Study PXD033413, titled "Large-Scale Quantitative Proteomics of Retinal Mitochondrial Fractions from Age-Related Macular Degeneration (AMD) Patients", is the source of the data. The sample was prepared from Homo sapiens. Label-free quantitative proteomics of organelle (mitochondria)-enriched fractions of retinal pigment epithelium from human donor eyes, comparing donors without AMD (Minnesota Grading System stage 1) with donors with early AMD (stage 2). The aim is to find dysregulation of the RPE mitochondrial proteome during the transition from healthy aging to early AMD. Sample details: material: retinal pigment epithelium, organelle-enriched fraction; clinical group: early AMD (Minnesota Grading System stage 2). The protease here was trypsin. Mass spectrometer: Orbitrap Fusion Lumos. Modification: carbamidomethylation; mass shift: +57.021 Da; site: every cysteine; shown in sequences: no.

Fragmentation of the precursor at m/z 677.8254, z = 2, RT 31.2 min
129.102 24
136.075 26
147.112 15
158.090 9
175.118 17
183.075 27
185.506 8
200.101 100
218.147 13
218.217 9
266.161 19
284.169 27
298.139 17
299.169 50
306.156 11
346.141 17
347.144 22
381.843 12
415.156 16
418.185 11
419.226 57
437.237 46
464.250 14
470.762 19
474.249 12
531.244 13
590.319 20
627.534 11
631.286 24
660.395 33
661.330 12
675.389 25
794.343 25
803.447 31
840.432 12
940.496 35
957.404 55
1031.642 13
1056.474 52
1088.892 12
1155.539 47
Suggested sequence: AQVVYYSEMHK (confident)
Modifications: none
Chemical formula: C61H91N15O18S
Precursor mass error: -1.8 ppm
Share of listed intensity explained: 48%
Backbone bonds with an ion: 7 of 10
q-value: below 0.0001
Peak annotations:
129.102 24 y1-H2O
136.075 26 imm Y
147.112 15 y1
158.090 9 unassigned
175.118 17 unassigned
183.075 27 b2-NH3
185.506 8 unassigned
200.101 100 b2
218.147 13 unassigned
218.217 9 unassigned
266.161 19 y2-H2O
284.169 27 y2
298.139 17 unassigned
299.169 50 b3
306.156 11 unassigned
346.141 17 unassigned
347.144 22 unassigned
381.843 12 unassigned
415.156 16 unassigned
418.185 11 unassigned
419.226 57 unassigned
437.237 46 unassigned
464.250 14 unassigned
470.762 19 unassigned
474.249 12 unassigned
531.244 13 unassigned
590.319 20 unassigned
627.534 11 unassigned
631.286 24 y5
660.395 33 unassigned
661.330 12 unassigned
675.389 25 unassigned
794.343 25 y6
803.447 31 unassigned
840.432 12 unassigned
940.496 35 unassigned
957.404 55 y7
1031.642 13 unassigned
1056.474 52 y8
1088.892 12 unassigned
1155.539 47 y9